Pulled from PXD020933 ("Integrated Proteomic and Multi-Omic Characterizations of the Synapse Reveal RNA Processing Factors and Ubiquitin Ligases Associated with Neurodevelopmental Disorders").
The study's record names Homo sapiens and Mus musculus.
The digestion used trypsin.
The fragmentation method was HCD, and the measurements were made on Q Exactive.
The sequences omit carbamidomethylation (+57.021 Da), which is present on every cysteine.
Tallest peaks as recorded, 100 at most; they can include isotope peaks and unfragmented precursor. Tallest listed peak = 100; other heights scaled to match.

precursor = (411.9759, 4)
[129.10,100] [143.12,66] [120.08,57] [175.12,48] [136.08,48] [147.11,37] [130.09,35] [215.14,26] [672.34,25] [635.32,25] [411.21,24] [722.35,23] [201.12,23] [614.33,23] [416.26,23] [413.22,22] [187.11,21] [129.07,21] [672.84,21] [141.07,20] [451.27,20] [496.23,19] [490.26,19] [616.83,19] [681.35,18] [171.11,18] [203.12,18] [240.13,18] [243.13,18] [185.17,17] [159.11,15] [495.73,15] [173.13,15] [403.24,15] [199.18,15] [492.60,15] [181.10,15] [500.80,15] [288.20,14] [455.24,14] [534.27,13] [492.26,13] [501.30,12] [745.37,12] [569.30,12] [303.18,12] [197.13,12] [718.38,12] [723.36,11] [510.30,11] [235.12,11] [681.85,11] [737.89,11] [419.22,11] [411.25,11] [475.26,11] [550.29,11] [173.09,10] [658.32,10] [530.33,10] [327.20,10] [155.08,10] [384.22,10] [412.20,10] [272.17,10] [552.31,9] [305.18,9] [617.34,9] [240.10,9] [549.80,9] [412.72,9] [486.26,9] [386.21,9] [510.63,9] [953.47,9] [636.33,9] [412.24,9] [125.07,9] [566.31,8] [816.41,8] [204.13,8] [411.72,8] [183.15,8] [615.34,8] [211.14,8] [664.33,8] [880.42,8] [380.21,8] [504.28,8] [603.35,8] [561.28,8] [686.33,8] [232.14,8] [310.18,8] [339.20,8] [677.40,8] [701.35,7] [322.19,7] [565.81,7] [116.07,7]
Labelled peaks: 129.10 [y1-18], 130.09 [y1-17], 143.12 [a2], 147.11 [y1], 171.11 [b2], 187.11 [y2-17], 204.13 [y2], 305.18 [y3], 419.22 [y4], 490.26 [y5], 492.26 [y13^3+], 492.60 [y13^3+ 13C], 552.31 [y10^2+], 603.35 [y6], 616.83 [y11^2+], 672.34 [y12-18^2+], 672.84 [y12-18^2+ 13C], 681.35 [y12^2+], 681.85 [y12^2+ 13C], 701.35 [y7-17], 718.38 [y7], 737.89 [y13^2+]
ID: AVLEEKEKDLANTGK (almost certain)
Molecular formula: C70H121N19O26; Calculated monoisotopic mass: 1643.8730 Da; Precursor mass error: +0.9 ppm; Share of listed intensity explained: 31%; Backbone bonds with an ion: 11 of 14; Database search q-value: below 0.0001; Organism: Homo sapiens; Neutral mass: 1643.874 Da